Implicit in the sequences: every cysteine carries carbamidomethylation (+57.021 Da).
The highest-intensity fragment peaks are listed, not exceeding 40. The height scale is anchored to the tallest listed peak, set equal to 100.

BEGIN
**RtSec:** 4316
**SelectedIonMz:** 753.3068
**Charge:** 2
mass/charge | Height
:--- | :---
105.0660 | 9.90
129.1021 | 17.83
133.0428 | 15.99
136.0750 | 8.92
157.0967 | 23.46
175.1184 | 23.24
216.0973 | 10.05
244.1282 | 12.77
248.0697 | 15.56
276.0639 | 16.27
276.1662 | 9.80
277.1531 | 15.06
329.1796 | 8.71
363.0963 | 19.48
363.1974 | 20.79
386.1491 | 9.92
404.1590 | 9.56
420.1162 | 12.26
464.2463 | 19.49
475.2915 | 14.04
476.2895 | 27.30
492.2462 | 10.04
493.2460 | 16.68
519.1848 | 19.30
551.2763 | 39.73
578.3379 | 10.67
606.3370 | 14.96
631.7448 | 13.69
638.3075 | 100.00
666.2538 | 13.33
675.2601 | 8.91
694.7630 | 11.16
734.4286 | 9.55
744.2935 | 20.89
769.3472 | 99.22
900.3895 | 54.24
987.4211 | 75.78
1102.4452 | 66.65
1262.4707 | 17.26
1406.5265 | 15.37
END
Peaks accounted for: 175.12 (y1 +R); 276.17 (y2 +T); 363.20 (y3 +S); 464.25 (y4 +T); 551.28 (y5 +S); 638.31 (y6 +S); 769.35 (y7 +M); 900.39 (y8 +M); 987.42 (y9 +S); 1102.45 (y10 +D); 1262.47 (y11 +C); 631.74 (y11 2+); 675.26 (y12 2+ +S); 1406.53 (y13 +G); 157.10 (b2 +VG); 244.13 (b3 +S); 404.16 (b4 +C); 519.18 (b5 +D); 666.25 (y12-H2O 2+); 694.76 (y13-H2O 2+); 386.15 (b4-H2O); 129.10 (a2); 744.29 (parent-H2O 2+); 248.07 (internal SC); 276.06 (internal CD); 363.10 (internal SCD); 420.12 (internal GSCD); 133.04 (C(cam) immonium)
Proposed sequence: VGSCDSMMSSTSTR 0.99
Explained intensity: 83% | Bonds covered: 13 of 13 | Protein: Specifically androgen-regulated gene protein (SARG, Q9BW04) | Protein positions: 19-32 | Observed mass: 1504.599 Da | Residues the ladder does not order: none

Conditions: The sample is from Homo sapiens. Sample details: material: primary fallopian tube epithelial cells. The peptides result from digestion with trypsin. Fragmentation mode: HCD.